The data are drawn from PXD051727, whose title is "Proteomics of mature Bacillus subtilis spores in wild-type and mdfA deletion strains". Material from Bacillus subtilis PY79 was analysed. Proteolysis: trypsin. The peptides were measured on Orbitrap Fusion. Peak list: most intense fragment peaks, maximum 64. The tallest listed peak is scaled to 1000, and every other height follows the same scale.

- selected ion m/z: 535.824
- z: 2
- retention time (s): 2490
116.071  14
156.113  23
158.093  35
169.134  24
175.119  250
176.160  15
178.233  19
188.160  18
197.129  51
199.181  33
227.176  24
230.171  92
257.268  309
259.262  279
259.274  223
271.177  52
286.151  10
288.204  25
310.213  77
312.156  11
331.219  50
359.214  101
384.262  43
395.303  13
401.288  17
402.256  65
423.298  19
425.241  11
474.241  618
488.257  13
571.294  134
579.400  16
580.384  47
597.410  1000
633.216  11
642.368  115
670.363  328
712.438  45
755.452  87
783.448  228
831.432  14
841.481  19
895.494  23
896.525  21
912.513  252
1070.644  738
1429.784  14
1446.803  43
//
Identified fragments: 175.119 y1; 288.204 y2; 401.288 y3; 597.410 y5; 712.438 y6; 359.214 b1; 474.241 b2; 571.294 b3; 670.363 b4; 783.448 b5; 896.525 b6; 158.093 y1-NH3; 271.177 y2-NH3; 384.262 y3-NH3; 580.384 y5-NH3; 331.219 a1; 642.368 a4; 755.452 a5; 1070.644 p; 169.134 PV-CO internal; 197.129 PV internal; 199.181 LI-CO internal; 227.176 LI internal; 310.213 PVL internal; 312.156 DPV internal; 423.298 PVLI internal; 425.241 DPVL internal; 230.171 cleaved tag
Rank 1: [TMT6plex]-EDPVLIR [99%]
Modifications: a TMT 6/10/11-plex tag on the N-terminus
Elemental formula: C45[13C]4H84N11[15N]O14
Calculated mass: 1069.6334 Da
Matched intensity: 75%
Backbone bonds with an ion: 6 of 6
Protein's organism: Bacillus subtilis
Stretches of unproven order: none